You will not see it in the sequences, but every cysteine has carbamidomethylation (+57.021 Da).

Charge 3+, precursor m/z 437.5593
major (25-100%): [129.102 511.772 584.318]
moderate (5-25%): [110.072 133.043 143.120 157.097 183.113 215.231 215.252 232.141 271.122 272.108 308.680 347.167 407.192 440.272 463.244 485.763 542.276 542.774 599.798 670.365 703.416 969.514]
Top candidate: CKPPPDIRN[Deamidated]GR
Reliability: firm, 98%
Alternatives: nothing close
PTMs: deamidation on N9; Chemical formula: C54H91N19O17S; Monoisotopic mass: 1309.6561 Da; Error: -0.0 ppm; Matched intensity: 33%; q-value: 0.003; Measured neutral mass: 1309.656 Da
Annotated peaks: 133.043 [a1]; 232.141 [y2]; 271.122 [b2-H2O]; 272.108 [b2-NH3]; 308.680 [y5 2+]; 347.167 [y3]; 407.192 [internal PPPD]; 463.244 [y8 2+]; 511.772 [y9 2+]

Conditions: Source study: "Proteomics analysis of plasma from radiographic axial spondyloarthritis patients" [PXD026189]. organism=Homo sapiens. The sample: material: depleted plasma; treatment: adalimumab; clinical group: axial spondyloarthritis, non-responder. Digestion of the proteins employed trypsin. Measurements were performed with Q Exactive HF as the instrument.